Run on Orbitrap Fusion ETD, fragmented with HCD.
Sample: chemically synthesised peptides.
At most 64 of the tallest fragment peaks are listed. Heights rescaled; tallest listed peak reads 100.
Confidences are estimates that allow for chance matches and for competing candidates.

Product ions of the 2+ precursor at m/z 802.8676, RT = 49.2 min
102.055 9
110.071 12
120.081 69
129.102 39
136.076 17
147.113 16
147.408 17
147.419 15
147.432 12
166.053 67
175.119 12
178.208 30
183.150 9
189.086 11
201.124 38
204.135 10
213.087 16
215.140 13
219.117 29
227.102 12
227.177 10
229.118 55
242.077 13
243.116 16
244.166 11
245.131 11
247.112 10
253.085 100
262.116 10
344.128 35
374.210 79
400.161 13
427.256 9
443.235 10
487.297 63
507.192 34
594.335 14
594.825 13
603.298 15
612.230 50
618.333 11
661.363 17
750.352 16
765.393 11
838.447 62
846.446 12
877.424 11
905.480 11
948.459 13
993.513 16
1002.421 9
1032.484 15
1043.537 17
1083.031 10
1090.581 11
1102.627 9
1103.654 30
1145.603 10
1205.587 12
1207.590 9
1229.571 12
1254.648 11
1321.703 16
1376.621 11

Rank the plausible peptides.
VEFNLKDFPDFSM[Oxidation]
Conf.: very high, 99%

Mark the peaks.
102.055 imm(E) | 120.081 imm(F) | 166.053 y1 | 189.086 y2-CH4SO | 201.124 a2 | 229.118 b2 | 253.085 y2 | 400.161 y3 | 603.298 b5 | 612.230 y5 | 846.446 b7 | 993.513 b8 | 1002.421 y8 | 1090.581 b9 | 1205.587 b10 | 1229.571 y10 | 1376.621 y11

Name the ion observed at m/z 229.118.
At m/z 229.118: b2, corresponding to the first 2 residues (VE), charge 1+.

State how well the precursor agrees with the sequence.
The calculated m/z is 802.8687, so the error is -1.4 ppm.

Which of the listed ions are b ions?
b2, b5, b7, b8, b9 and b10.

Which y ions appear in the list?
y1, y2, y3, y5, y8, y10 and y11.